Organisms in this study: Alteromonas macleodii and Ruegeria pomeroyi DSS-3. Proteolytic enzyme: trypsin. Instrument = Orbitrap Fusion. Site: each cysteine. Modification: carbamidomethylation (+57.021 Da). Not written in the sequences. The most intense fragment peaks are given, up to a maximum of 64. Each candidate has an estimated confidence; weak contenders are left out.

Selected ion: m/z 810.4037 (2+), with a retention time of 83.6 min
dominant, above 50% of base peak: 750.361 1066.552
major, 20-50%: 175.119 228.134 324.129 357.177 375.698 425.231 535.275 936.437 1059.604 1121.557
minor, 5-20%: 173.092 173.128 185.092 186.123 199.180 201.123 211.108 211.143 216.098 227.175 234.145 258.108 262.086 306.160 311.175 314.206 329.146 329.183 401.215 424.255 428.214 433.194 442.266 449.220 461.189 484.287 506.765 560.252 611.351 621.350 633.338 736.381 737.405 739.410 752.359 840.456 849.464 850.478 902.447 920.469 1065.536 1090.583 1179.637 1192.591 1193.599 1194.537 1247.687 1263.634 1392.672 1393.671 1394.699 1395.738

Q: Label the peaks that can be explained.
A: 175.119: y1 | 211.108: b2-NH3 | 228.134: b2 | 329.146: int(QEA) | 329.183: a3 | 357.177: b3 | 428.214: b4 | 750.361: y6 | 752.359: y13-NH3^2 | 936.437: y7 | 1121.557: y9 | 1192.591: y10 | 1193.599: y10 isotope | 1263.634: y11 | 1392.672: y12 | 1393.671: y12 isotope

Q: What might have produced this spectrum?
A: VQEAAGKWPAFMER 0.99
Likely interfering peptide: LLSQLPETGAPIPER [z=2] - 227.175: b2 | 314.206: b3 | 401.215: y3 | 442.266: b4 | 611.351: y5 | 739.410: y7 | 840.456: y8 | 1066.552: y10 | 1179.637: y11